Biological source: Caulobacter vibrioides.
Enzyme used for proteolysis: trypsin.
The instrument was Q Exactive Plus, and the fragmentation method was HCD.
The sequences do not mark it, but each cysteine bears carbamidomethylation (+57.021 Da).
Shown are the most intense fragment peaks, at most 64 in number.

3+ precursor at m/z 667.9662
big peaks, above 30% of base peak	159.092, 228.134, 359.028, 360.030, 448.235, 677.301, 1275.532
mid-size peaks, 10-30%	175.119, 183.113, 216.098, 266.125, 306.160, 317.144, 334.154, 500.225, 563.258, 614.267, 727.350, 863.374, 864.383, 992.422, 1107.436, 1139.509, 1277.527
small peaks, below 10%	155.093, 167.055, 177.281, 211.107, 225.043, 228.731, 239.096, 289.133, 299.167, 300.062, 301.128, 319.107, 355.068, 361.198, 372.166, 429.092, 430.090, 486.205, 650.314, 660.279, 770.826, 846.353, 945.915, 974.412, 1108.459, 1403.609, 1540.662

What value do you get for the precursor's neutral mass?
The expression (m/z − 1.00728) × 3 evaluates to 2000.877 Da.

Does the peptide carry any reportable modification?
No.

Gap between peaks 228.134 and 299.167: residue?
Spacing 71.033 -> alanine (A), residue mass 71.037.

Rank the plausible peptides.
INAYHQPADEWNDSWR - 0.99

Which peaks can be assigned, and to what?
- 159.092: imm W
- 175.119: y1
- 211.107: b2-17
- 228.134: b2
- 266.125: HQ internal
- 299.167: b3
- 301.128: YH internal
- 361.198: y2
- 372.166: AYH internal
- 448.235: y3
- 486.205: NAYH internal
- 500.225: AYHQ internal
- 563.258: y4
- 660.279: y5-17
- 677.301: y5
- 727.350: b6
- 770.826: y12^2
- 846.353: y6-17
- 863.374: y6
- 864.383: y6 iso1
- 974.412: y7-18
- 992.422: y7
- 1107.436: y8
- 1139.509: b10
- 1275.532: y10
- 1403.609: y11
- 1540.662: y12

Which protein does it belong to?
M28-family zinc peptidase (CCNA_03205, A0A0H3CE84), residues 490 to 505.

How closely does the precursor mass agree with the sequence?
m/z calculated: 667.9661. Resulting error: +0.1 ppm.

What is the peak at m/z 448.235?
m/z 448.235 represents y3, namely the last 3 residues (SWR), charge 1+.

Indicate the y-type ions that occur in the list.
y1, y2, y3, y4, y5, y6, y7, y8, y10, y11 and y12.